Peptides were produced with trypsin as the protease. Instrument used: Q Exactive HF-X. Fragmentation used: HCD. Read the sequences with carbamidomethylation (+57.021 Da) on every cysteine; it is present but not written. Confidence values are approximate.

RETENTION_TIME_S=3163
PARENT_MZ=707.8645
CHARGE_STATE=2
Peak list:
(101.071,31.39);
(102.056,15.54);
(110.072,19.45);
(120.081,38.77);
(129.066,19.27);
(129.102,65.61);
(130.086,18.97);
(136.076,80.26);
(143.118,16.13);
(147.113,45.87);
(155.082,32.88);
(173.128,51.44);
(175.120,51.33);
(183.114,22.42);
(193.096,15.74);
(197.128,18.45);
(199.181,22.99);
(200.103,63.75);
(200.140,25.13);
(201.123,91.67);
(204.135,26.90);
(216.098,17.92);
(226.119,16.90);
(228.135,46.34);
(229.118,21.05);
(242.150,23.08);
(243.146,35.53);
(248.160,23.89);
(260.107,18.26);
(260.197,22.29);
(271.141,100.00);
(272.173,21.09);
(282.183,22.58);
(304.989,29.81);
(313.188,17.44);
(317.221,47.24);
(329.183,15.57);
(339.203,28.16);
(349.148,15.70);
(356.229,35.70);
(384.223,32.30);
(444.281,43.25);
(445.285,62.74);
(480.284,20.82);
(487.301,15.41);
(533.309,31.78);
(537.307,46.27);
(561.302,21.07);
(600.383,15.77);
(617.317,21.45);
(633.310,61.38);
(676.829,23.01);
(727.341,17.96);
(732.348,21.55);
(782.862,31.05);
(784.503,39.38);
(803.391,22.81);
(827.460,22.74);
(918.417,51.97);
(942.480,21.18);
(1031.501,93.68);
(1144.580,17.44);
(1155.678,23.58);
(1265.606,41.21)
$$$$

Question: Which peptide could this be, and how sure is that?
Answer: AGAAILDADGNEIGK
P(correct): 0.99
Alternatives: nothing close

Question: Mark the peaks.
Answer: 271.141 -> b4; 1031.501 -> y10; 129.102 -> y1-H2O; 200.103 -> b3; 918.417 -> y9; 317.221 -> y3; 147.113 -> y1; 356.229 -> a5; 243.146 -> a4; 384.223 -> b5; 101.071 -> a2; 204.135 -> y2; 803.391 -> y8; 732.348 -> y7; 129.066 -> b2; 130.086 -> y1-NH3; 1144.580 -> y11; 313.188 -> internal GAAI; 102.056 -> imm. E

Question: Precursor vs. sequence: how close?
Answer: Error +3.2 ppm vs. calculated m/z 707.8623.

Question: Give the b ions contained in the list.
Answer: b2, b3, b4 and b5.

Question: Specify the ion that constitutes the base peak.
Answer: m/z 271.141, ion b4, the first 4 residues (AGAA), charge 1+.